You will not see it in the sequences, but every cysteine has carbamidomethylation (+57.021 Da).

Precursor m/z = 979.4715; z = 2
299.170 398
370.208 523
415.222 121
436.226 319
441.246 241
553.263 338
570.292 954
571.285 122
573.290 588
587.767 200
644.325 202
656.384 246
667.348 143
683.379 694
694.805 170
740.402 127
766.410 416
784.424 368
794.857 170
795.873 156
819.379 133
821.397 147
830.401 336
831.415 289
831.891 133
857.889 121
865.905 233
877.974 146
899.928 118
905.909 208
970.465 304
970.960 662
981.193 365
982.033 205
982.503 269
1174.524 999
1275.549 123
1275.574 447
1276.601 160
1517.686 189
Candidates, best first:
1. LNAAAELTPCSWAHFNR 0.99
Modified residues: only the fixed ones
Error: +1.0 ppm
Matched intensity: 73%
Precursor neutral mass: 1956.928 Da
Residues whose order the peaks leave open: L1-N2, P9-S11, F15-R17
Identified fragments:
299.170  b3
370.208  b4
415.222  int AELT
436.226  y3
441.246  b5
553.263  b6-NH3
570.292  b6
573.290  y4
587.767  y9++
644.325  y5
683.379  b7
766.410  b8-H2O
784.424  b8
794.857  y13++
821.397  y14-H2O++
830.401  y6
865.905  y15++
970.465  parent-H2O++
970.960  parent-NH3++
1174.524  y9
1275.574  y10
1517.686  y12

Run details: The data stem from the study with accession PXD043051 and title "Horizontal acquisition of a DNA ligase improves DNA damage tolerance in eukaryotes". The sample was obtained from Adineta vaga. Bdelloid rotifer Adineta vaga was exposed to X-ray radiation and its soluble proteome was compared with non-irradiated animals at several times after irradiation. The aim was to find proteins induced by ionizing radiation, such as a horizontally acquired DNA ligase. Recorded for this sample: material: whole animal soluble protein extract. Enzyme: trypsin. Acquired on timsTOF Pro.